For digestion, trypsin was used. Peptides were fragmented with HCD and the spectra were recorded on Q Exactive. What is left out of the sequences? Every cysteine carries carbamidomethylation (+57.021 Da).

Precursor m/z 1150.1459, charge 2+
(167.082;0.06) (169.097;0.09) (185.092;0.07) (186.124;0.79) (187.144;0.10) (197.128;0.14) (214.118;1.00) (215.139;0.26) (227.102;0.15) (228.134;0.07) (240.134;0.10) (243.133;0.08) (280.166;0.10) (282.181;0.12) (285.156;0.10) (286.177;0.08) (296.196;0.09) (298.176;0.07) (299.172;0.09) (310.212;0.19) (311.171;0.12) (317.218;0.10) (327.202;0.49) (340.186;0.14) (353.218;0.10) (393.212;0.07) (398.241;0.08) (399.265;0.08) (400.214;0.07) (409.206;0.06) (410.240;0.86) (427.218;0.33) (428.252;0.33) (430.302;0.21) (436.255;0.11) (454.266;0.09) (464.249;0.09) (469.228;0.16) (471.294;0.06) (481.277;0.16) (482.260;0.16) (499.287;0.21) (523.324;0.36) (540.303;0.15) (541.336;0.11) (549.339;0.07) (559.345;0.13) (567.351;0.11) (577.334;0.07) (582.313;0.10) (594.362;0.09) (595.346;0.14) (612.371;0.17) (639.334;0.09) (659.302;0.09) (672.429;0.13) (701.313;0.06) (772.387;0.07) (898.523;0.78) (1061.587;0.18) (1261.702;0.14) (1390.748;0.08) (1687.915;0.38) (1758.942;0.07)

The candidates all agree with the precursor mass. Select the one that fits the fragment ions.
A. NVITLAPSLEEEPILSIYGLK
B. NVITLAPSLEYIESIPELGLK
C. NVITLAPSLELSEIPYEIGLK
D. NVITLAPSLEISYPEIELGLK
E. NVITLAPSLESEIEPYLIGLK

D, namely NVITLAPSLEISYPEIELGLK. The b and y ions that match come to 10 for A, 12 for B, 13 for C, 15 for D and 11 for E.

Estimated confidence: confident
Fragment assignments: 214.12 [b2], 410.24 [b4-H2O], 186.12 [a2], 898.52 [y8], 327.20 [b3], 1687.92 [y15], 523.32 [b5-H2O], 427.22 [internal PSLE], 428.25 [b4], 215.14 [internal IT], 430.30 [y4], 1061.59 [y9], 612.37 [b6], 469.23 [internal PEIE], 227.10 [internal PE], 540.30 [internal PSLEI], 197.13 [internal IT-H2O], 1261.70 [y11], 340.19 [internal PEI], 595.35 [b6-NH3], 672.43 [y6], 559.35 [y5], 282.18 [internal LAP], 541.34 [b5], 317.22 [y3], 187.14 [internal IT-CO], 280.17 [internal PSL-H2O], 582.31 [internal PEIEL], 169.10 [internal AP], 594.36 [b6-H2O], 639.33 [internal PEIELG], 1390.75 [y12], 243.13 [internal LE], 286.18 [internal TLA], 185.09 [internal PS], 1758.94 [y16], 298.18 [internal PSL], 167.08 [internal PS-H2O]